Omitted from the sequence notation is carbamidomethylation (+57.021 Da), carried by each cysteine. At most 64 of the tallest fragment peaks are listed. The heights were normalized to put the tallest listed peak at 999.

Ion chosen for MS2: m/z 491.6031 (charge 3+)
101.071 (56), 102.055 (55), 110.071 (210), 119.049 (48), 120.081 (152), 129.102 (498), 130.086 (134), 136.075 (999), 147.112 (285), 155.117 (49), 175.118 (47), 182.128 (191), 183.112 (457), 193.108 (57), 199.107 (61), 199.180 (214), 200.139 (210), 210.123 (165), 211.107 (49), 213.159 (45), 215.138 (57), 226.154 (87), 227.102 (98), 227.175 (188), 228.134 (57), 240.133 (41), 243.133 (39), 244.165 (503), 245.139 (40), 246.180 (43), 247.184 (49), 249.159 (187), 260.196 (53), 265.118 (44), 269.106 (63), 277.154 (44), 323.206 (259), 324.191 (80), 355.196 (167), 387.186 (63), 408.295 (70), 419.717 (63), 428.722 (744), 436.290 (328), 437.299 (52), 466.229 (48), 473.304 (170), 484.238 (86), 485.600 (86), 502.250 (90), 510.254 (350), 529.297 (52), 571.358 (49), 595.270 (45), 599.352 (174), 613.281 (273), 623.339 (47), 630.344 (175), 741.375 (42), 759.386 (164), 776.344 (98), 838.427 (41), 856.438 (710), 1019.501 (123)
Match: QVLLYPEKEEPK
Probability: 99%
Chemical formula: C68H109N15O21 | Calculated mass: 1471.7922 Da | Error: -3.2 ppm | Cleavages seen: 8 of 11 | Stretches of unproven order: Q1-V2
Ion assignments:
- 147.112: y1
- 244.165: y2
- 502.250: y4
- 630.344: y5
- 759.386: y6
- 856.438: y7
- 428.722: y7(2+)
- 1019.501: y8
- 510.254: y8(2+)
- 623.339: y10(2+)
- 228.134: b2
- 129.102: y1-18
- 130.086: y1-17
- 226.154: y2-18
- 355.196: y3-18
- 484.238: y4-18
- 741.375: y6-18
- 838.427: y7-18
- 419.717: y7-18(2+)
- 210.123: b2-18
- 211.107: b2-17
- 323.206: b3-18
- 324.191: b3-17
- 436.290: b4-18
- 599.352: b5-18
- 101.071: a1
- 200.139: a2
- 485.600: precursor-18(3+)
- 199.107: internal PE-28
- 199.180: internal LL-28
- 213.159: internal VL
- 227.102: internal PE
- 227.175: internal LL
- 249.159: internal LY-28
- 277.154: internal LY
- 387.186: internal EKE
- 613.281: internal PEKEE
- 102.055: imm E
- 136.075: imm Y

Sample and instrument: Enzyme: trypsin. Instrument for these spectra: Q Exactive HF-X.